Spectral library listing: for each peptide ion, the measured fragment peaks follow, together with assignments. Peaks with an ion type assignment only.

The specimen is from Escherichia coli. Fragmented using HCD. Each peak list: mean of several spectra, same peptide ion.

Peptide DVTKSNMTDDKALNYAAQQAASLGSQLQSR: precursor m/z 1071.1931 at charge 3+
[228.134,244] <int. LN>
[235.107,179] <int. YA>
[250.118,223] <int. NY-CO>
[262.150,204] <y2>
[278.113,217] <int. NY>
[299.171,488] <int. ALN>
[306.144,103] <int. YAA>
[349.150,350] <int. NYA>
[390.210,260] <y3>
[420.187,254] <int. NYAA>
[503.297,205] <y4>
[631.353,162] <y5>
[718.385,250] <y6>
[775.405,999] <y7>
[888.489,437] <y8>
[975.520,806] <y9>
[1046.558,953] <y10>
[1047.578,313] <y10 M+1>
[1117.596,901] <y11>
[1228.622,203] <y12-NH3>
[1235.554,460] <b11>
[1245.653,682] <y12>
[1356.686,169] <y13-NH3>
[1373.717,544] <y13>
[1427.729,135] <y14-NH3>
[1444.750,791] <y14>
[1515.792,328] <y15>
[1516.774,264] <y15 M+1>
Assignment confidence: 99%